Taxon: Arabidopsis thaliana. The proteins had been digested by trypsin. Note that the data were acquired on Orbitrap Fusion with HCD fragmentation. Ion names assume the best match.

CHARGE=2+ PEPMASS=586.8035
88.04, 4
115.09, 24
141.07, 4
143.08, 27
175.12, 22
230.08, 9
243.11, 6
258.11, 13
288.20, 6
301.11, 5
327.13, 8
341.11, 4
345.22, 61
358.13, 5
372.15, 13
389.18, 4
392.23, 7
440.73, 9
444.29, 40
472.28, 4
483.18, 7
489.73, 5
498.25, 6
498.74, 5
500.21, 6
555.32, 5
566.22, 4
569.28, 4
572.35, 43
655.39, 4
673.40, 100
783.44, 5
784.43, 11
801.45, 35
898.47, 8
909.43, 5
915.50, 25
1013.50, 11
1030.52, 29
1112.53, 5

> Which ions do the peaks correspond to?
88.04 imm D | 115.09 a2 | 143.08 b2 | 175.12 y1 | 230.08 internal DN | 243.11 internal NQ | 258.11 b3 | 288.20 y2 | 301.11 internal ADN | 345.22 y3 | 358.13 internal DNQ | 372.15 b4 | 392.23 y7-H2O++ | 444.29 y4 | 483.18 b5-NH3 | 500.21 b5 | 555.32 y5-NH3 | 572.35 y5 | 655.39 y6-H2O | 673.40 y6 | 783.44 y7-H2O | 784.43 y7-NH3 | 801.45 y7 | 898.47 y8-NH3 | 915.50 y8 | 1013.50 y9-NH3 | 1030.52 y9

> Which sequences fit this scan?
1. AADNQTQVGIR | confident, 99%